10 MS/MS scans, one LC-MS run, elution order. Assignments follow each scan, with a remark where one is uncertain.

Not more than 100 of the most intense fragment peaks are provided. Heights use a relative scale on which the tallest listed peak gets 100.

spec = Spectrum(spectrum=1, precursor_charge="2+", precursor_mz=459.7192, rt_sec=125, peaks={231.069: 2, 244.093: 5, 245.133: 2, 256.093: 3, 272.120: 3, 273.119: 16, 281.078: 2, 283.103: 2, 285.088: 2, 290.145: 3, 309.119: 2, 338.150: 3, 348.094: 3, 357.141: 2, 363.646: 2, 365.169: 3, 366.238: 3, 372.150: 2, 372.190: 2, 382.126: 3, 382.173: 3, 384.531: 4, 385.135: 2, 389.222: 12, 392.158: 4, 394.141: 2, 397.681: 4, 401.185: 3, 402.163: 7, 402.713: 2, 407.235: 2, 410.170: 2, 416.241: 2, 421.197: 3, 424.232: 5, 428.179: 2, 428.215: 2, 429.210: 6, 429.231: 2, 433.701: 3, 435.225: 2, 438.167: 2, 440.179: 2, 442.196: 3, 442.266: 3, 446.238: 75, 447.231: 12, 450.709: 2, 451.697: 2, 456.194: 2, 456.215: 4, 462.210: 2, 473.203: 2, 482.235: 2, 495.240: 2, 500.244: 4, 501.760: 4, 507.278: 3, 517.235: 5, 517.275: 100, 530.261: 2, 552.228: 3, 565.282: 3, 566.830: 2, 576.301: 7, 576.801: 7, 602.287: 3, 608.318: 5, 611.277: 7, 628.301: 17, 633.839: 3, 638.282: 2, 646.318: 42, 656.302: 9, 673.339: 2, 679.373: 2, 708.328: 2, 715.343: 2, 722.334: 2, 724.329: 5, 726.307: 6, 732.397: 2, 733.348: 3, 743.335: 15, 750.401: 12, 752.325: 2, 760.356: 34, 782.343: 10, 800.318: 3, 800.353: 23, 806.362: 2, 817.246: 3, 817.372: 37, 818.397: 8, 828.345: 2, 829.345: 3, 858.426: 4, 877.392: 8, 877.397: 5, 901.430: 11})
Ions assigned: 517.275 (y5) | 446.238 (y4) | 646.318 (y6) | 817.372 (y8) | 760.356 (y7) | 800.353 (y8-NH3) | 628.301 (y6-H2O) | 273.119 (b3) | 743.335 (y7-NH3) | 389.222 (y3) | 402.163 (b4) | 611.277 (b7-H2O) | 429.210 (y4-NH3) | 726.307 (b8-H2O) | 244.093 (internal NE) | 500.244 (y5-NH3) | 256.093 (b3-NH3) | 290.145 (y2) | 385.135 (b4-NH3) | 450.709 (precursor-H2O 2+) | 372.150 (internal GNEA) | 372.190 (y3-NH3) | 473.203 (b5)
Top hit: TGNEAGVDR [very high, 99%]

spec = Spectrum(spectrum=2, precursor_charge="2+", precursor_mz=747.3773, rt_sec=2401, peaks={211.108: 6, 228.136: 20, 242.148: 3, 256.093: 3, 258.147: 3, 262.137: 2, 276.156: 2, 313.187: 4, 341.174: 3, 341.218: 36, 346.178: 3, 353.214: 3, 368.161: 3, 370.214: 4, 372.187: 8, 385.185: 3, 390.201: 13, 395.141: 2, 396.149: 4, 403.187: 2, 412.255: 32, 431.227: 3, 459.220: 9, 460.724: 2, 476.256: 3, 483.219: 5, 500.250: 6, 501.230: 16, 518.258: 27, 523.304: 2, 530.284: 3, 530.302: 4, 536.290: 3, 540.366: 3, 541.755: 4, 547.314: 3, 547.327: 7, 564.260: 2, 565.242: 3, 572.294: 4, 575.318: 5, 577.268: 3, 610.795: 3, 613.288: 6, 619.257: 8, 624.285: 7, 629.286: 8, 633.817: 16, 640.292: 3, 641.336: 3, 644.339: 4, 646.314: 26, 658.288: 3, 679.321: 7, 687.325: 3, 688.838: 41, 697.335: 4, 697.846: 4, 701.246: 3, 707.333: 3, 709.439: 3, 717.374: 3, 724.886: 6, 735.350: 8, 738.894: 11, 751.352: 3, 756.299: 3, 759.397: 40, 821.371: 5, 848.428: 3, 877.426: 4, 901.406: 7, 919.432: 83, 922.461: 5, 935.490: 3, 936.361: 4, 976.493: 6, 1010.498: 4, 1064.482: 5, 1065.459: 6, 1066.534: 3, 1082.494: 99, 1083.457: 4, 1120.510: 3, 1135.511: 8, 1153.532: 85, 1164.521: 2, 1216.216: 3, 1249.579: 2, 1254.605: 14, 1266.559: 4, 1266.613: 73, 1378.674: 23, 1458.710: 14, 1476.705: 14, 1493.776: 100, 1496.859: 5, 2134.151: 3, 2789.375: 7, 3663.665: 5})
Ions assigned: 1082.494 (y8) | 1153.532 (y9) | 919.432 (y7) | 1266.613 (y10) | 688.838 (y11-H2O 2+) | 759.397 (y6) | 341.218 (b3) | 412.255 (b4) | 518.258 (y4) | 646.314 (y5) | 228.136 (b2) | 633.817 (y10 2+) | 501.230 (y4-NH3) | 390.201 (y3) | 1135.511 (y9-H2O) | 372.187 (y3-H2O) | 735.350 (b6) | 629.286 (y5-NH3) | 547.327 (a5) | 976.493 (b8) | 211.108 (b2-NH3) | 500.250 (y4-H2O) | 1065.459 (y8-NH3) | 575.318 (b5) | 1064.482 (y8-H2O) | 697.846 (y11 2+) | 313.187 (internal QLA) | 541.755 (y8 2+) | 242.148 (internal QL) | 385.185 (internal QQQ) | 565.242 (internal YC(cam)LQ) | 577.268 (y9 2+) | 848.428 (b7) | 262.137 (y2) | 395.141 (internal AYC(cam)) | 1249.579 (y10-NH3)
Top hit: VQLAYC(cam)LQQQDK [very high, 99%]

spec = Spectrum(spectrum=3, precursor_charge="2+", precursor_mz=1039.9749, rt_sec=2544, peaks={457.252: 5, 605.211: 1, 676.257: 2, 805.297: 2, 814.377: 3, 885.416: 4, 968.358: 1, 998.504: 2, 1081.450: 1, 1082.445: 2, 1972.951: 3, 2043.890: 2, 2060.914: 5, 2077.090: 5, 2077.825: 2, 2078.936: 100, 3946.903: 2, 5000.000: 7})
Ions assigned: 2078.936 (precursor) | 457.252 (y4) | 885.416 (y9) | 814.377 (y8) | 998.504 (y10) | 805.297 (b7) | 676.257 (b6) | 968.358 (b8) | 605.211 (b5) | 1081.450 (b9)
Top hit: GHYSC(cam)AEYLLANGADPNAR [high, 90%]

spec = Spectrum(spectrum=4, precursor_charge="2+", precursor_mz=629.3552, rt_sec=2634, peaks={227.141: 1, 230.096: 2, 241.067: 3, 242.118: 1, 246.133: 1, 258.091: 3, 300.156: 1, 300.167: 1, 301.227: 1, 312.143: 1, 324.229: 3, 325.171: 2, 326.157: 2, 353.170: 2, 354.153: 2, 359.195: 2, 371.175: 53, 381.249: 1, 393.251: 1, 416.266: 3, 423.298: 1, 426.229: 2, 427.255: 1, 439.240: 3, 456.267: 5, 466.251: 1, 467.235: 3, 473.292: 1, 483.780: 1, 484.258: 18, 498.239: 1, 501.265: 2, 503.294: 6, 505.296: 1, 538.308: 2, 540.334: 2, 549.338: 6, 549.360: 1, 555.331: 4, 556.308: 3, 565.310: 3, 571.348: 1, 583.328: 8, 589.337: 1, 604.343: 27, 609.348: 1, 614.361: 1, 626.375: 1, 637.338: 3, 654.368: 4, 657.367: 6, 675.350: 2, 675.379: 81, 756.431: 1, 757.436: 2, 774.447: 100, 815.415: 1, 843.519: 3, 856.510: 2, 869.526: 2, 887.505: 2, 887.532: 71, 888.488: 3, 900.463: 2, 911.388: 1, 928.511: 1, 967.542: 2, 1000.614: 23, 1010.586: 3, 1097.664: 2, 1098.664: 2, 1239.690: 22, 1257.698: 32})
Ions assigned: 774.447 (y8) | 675.379 (y7) | 887.532 (y9) | 371.175 (b3) | 1257.698 (precursor) | 604.343 (y6) | 1000.614 (y10) | 484.258 (b4) | 583.328 (b5) | 549.338 (y11 2+) | 503.294 (y5) | 657.367 (y7-H2O) | 456.267 (a4) | 555.331 (a5) | 654.368 (b6) | 324.229 (internal PIL) | 258.091 (b2) | 416.266 (y4) | 1098.664 (y11 iso1) | 1097.664 (y11) | 359.195 (internal VATS) | 230.096 (a2) | 540.334 (y11-H2O 2+) | 869.526 (y9-H2O) | 756.431 (y8-H2O) | 626.375 (a6) | 466.251 (b4-H2O) | 300.167 (y3-NH3) | 423.298 (internal PILV)
Top hit: C(cam)PILVATSVAAR [very high, 99%]

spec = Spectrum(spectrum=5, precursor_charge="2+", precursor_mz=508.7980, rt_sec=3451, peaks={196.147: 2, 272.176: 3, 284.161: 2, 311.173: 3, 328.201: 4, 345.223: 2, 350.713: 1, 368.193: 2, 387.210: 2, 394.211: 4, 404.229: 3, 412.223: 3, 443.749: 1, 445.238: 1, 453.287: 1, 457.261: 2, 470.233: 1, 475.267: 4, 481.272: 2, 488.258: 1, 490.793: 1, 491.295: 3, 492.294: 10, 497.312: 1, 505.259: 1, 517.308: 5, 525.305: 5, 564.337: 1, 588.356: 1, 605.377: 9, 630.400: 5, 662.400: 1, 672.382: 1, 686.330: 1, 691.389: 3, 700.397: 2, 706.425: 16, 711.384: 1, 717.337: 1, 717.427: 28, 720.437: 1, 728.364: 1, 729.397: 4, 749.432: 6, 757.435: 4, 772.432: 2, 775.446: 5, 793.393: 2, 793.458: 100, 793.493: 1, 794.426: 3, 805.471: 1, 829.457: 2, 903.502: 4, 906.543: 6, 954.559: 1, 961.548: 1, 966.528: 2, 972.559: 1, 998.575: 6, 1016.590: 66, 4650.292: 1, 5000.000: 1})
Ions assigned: 1016.590 (precursor) | 717.427 (y6) | 517.308 (y4) | 630.400 (y5) | 903.502 (y7) | 272.176 (a2) | 404.229 (y3) | 387.210 (b3) | 700.397 (y6-NH3) | 443.749 (y7-NH3 2+)
Top hit: LWSLLTQR [high, 90%]

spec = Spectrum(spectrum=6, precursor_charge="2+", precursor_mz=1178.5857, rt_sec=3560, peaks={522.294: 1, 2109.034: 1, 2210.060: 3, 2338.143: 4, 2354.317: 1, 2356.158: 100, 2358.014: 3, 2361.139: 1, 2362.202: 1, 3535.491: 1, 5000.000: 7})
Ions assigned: 2356.158 (precursor) | 2210.060 (b19) | 522.294 (y4)
Top hit: FVHSENQHLVSQEALDFLDK [low, 60%]

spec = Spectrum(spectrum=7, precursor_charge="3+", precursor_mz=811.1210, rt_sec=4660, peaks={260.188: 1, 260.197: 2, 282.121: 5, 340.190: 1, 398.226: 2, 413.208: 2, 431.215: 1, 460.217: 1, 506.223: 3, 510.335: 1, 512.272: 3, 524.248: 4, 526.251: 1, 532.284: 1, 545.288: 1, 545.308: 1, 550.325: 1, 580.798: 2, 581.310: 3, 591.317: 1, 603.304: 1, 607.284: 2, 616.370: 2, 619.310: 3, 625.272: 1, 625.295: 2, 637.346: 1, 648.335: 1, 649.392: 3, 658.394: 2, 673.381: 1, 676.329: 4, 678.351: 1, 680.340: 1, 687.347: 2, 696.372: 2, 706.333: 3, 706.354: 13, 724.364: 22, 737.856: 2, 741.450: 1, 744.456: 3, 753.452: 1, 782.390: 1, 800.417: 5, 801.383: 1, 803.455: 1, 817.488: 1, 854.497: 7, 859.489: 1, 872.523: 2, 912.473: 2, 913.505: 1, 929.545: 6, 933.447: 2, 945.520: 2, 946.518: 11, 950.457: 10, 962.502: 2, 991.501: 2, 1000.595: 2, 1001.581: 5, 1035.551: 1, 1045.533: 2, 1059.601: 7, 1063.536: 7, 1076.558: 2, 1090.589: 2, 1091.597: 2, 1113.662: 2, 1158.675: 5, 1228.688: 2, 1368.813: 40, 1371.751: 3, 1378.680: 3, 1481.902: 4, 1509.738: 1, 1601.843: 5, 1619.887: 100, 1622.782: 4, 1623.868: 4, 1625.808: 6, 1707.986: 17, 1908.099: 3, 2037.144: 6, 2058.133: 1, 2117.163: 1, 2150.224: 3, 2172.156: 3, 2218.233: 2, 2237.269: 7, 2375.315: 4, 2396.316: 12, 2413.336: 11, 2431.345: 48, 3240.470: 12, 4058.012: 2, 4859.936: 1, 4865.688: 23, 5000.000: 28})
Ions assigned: 2431.345 (precursor) | 1368.813 (y12) | 724.364 (b7) | 1707.986 (y15) | 706.354 (b7-H2O) | 946.518 (y8) | 950.457 (b9) | 854.497 (y15 2+) | 1063.536 (b10) | 1059.601 (y9) | 2237.269 (y20) | 2037.144 (y18) | 1158.675 (y10) | 282.121 (b3) | 1481.902 (y13) | 524.248 (b5) | 744.456 (y6) | 2150.224 (y19) | 2172.156 (b20) | 1908.099 (y17) | 649.392 (internal PEIPLV) | 607.284 (b6-H2O) | 616.370 (y5) | 1045.533 (b10-H2O) | 260.197 (y2) | 625.295 (b6) | 580.798 (b11 2+) | 696.372 (a7) | 1035.551 (a10) | 637.346 (b12 2+) | 859.489 (y7) | 431.215 (internal SIET) | 550.325 (internal PEIPL) | 741.450 (y13 2+)
Top hit: GHSIETVPEIPLVLSDKIQDLK [very high, 99%]
Probably mixed in: KFDDLAGTLIEQLR, 2+, precursor 809.94. Ions: 506.223 (b4) | 545.308 (y4) | 619.310 (b5) | 872.523 (y7) | 929.545 (y8) | 1113.662 (y10) | 1228.688 (y11)

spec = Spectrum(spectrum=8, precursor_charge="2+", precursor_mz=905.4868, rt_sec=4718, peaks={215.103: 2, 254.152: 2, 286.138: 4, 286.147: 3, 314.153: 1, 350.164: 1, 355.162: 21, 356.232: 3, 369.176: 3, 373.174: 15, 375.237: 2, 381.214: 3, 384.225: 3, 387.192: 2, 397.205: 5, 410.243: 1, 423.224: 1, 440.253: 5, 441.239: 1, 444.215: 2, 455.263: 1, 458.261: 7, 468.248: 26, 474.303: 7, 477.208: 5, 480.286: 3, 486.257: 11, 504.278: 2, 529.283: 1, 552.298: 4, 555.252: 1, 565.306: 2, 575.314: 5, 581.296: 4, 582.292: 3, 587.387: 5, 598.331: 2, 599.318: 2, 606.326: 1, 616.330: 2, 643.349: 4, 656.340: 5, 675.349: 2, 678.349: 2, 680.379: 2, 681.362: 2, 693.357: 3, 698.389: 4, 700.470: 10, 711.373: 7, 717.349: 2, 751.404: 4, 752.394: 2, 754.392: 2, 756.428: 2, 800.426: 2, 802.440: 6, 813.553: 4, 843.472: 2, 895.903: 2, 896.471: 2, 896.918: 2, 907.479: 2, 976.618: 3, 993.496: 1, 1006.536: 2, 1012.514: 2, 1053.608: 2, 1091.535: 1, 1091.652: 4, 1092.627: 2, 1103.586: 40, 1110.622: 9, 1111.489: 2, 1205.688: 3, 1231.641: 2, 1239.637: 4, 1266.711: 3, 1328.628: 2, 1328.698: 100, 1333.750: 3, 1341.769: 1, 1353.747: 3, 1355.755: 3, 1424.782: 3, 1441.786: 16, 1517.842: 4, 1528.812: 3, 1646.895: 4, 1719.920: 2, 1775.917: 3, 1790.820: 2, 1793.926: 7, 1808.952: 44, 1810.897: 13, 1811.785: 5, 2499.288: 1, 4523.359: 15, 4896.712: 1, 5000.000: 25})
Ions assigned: 700.470 (y6) | 474.303 (y4) | 587.387 (y5) | 477.208 (b4) | 751.404 (y13-NH3 2+) | 813.553 (y7) | 1091.652 (y9) | 1646.895 (y14) | 976.618 (y8) | 1333.750 (y11) | 1205.688 (y10) | 896.471 (precursor-H2O 2+)
Top hit: YQGQQNDYILLSLVR [high, 90%]

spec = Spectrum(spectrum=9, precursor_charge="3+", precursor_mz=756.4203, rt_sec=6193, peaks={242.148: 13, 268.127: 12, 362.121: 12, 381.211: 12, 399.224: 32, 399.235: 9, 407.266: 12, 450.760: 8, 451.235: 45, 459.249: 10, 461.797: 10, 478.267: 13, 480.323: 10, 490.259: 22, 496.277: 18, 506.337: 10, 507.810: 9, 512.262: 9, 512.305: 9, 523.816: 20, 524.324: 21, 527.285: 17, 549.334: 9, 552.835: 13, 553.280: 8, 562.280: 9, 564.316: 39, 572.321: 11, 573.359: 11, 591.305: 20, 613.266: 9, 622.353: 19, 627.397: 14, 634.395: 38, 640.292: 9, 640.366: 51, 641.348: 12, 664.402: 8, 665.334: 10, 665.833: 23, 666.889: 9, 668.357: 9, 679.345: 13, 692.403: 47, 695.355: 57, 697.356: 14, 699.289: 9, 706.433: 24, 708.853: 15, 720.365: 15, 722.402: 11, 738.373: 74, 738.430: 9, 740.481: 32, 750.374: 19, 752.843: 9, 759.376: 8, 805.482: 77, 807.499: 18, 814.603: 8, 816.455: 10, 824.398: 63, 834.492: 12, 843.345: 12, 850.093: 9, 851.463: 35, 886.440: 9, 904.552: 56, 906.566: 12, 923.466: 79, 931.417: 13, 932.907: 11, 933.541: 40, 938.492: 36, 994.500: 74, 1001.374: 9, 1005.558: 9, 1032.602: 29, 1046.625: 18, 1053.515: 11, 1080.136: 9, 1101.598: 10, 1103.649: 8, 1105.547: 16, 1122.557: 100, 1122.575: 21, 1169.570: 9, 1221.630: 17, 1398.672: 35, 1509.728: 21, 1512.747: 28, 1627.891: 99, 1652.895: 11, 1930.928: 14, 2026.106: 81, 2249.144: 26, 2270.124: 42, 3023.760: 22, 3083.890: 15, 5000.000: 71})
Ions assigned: 1122.557 (y9) | 1627.891 (y14) | 2026.106 (y18) | 923.466 (y7) | 994.500 (y8) | 824.398 (y6) | 695.355 (y5) | 640.366 (b6) | 451.235 (y3) | 933.541 (b9) | 564.316 (y4) | 634.395 (internal PPVLVQ) | 399.224 (internal PSTL) | 622.353 (b6-H2O) | 496.277 (internal PSTLP) | 1046.625 (b10) | 1221.630 (y10) | 527.285 (b5) | 242.148 (b2) | 407.266 (internal LPPV) | 506.337 (internal PPVLV) | 816.455 (b8-H2O)
Top hit: LQPSTLPPVLVQAVEMIFER [moderate, 65%]; else LQPSTLPPVLVQAVEMLFER [very low, 35%]
The I/L forms fit the peaks equally well.

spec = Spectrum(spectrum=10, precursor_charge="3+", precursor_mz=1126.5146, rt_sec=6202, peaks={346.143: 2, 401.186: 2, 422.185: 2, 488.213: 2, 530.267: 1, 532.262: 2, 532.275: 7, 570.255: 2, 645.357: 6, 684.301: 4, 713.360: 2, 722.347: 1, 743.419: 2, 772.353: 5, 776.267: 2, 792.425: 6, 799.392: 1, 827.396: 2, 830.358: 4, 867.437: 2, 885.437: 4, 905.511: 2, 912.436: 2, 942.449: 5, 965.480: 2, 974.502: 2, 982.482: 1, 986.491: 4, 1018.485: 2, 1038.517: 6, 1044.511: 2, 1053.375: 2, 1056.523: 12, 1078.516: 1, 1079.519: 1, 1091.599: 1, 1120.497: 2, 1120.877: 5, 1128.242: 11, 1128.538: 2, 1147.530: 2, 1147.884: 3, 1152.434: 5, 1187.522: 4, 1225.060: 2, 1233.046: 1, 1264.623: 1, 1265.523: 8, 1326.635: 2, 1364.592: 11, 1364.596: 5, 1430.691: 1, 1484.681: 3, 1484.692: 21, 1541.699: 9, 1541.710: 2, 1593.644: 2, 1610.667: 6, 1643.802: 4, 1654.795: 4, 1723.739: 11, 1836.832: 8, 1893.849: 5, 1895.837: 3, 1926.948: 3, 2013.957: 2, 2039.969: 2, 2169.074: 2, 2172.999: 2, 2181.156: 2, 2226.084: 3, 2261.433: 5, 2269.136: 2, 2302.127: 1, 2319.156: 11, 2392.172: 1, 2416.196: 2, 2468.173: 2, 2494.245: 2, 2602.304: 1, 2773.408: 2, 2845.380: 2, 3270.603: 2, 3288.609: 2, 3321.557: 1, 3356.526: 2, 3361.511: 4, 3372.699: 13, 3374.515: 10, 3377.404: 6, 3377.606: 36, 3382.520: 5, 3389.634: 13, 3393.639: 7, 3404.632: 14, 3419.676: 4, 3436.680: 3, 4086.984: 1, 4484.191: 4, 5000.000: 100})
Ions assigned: 1723.739 (b15) | 1836.832 (b16) | 1265.523 (b11) | 1610.667 (b14) | 1893.849 (b17) | 1152.434 (b10) | 1364.596 (b12) | 1187.522 (y9) | 830.358 (y6) | 1654.795 (y14) | 2226.084 (y19) | 1484.681 (y12) | 422.185 (y3) | 2172.999 (b20-H2O) | 776.267 (b7) | 1593.644 (b14-NH3) | 1120.497 (precursor-H2O 3+) | 1541.710 (y13) | 2013.957 (y17) | 1053.375 (b9) | 2602.304 (y22)
Top hit: WC(cam)GAEGDYNVLVMDLLGPSLEDLFNFC(cam)SR [high, 90%]

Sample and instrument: Derived from Adineta vaga. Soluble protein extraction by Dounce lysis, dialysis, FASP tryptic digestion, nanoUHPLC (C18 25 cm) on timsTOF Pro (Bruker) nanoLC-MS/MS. Experimental condition: material: whole animal soluble protein extract. The proteins were cleaved with trypsin. Mass spectrometer: timsTOF Pro.